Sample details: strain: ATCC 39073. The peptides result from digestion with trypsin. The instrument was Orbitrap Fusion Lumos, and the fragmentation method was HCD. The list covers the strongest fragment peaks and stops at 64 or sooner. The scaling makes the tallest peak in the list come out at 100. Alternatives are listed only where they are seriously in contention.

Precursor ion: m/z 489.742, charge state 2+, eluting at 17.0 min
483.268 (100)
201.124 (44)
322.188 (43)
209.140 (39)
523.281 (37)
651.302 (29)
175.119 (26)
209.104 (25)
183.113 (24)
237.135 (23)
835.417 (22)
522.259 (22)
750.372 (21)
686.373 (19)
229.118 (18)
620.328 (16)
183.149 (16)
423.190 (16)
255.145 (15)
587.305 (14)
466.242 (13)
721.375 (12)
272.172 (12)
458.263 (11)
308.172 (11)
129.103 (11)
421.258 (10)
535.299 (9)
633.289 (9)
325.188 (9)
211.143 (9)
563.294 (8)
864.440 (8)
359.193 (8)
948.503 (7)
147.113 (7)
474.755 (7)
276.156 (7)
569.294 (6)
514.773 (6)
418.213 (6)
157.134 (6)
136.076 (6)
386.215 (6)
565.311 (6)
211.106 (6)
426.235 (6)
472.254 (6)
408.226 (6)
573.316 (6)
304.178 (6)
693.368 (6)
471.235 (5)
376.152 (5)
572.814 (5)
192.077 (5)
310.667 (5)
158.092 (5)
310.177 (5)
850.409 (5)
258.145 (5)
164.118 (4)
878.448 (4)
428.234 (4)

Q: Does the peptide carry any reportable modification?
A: The answer is yes: oxidation on M6.

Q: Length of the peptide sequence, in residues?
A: 8 amino acid residues.

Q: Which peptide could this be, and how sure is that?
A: EVVEVM(+15.99)EK (prob. 90%)

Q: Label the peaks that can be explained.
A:
y1 +K	147.11
y2 +E	276.16
y3 +M(+15.99)	423.19
y4 +V	522.26
y5 +E	651.30
y6 +V	750.37
b2 +EV	229.12
y1-H2O	129.10
y2-H2O	258.15
y3-CH4SO	359.19
y4-CH4SO	458.26
y5-CH4SO	587.31
y5-H2O	633.29
y6-CH4SO	686.37
b2-H2O	211.11
b3-H2O	310.18
a2	201.12
int. EVM(+15.99)	376.15

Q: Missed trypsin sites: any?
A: No missed sites.

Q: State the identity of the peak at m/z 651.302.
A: What appears at m/z 651.302 is y5, namely the last 5 residues (EVMEK), charge 1+.

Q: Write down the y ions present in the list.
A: y1, y2, y3, y4, y5 and y6.